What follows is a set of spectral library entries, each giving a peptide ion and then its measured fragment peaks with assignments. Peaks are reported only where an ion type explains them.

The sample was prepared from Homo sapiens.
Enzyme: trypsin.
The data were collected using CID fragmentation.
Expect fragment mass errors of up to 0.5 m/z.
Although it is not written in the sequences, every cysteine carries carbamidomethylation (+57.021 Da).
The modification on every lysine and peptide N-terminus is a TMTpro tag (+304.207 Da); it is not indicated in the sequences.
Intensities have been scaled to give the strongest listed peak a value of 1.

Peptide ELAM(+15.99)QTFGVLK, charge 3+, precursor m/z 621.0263
649.26 = 1.000 (b(9)^2)
451.28 = 0.903 (y(1))
564.40 = 0.845 (y(2))
705.82 = 0.675 (b(10)^2)
599.78 = 0.411 (b(8)^2)
562.24 = 0.313 (b(7)-H2O^2)
720.46 = 0.183 (y(4))
565.35 = 0.128 (y(2) isotope)
497.69 = 0.107 (b(6)^2)
571.20 = 0.101 (b(7)^2)
663.30 = 0.082 (y(3))
590.80 = 0.066 (b(8)-H2O^2)
721.38 = 0.045 (y(4) isotope)
867.54 = 0.040 (y(5))
Confidence: 99%

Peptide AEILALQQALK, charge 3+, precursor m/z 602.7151
621.84 = 1.000 (b(9)^2)
451.32 = 0.668 (y(1))
564.37 = 0.545 (y(2))
678.36 = 0.367 (b(10)^2)
635.40 = 0.173 (y(3))
458.26 = 0.164 (b(6)^2)
586.28 = 0.156 (b(8)^2)
802.48 = 0.122 (b(5))
565.31 = 0.099 (y(2) isotope)
915.55 = 0.097 (b(6))
452.31 = 0.076 (y(1) isotope)
401.74 = 0.068 (b(5)^2)
763.46 = 0.065 (y(4))
1043.65 = 0.047 (b(7))
522.35 = 0.047 (b(7)^2)
546.34 = 0.044 (y(2)-H2O)
636.30 = 0.044 (y(3) isotope)
916.51 = 0.037 (b(6) isotope)
803.40 = 0.032 (b(5) isotope)
446.22 = 0.029 (y(5)^2)
Confidence: 99%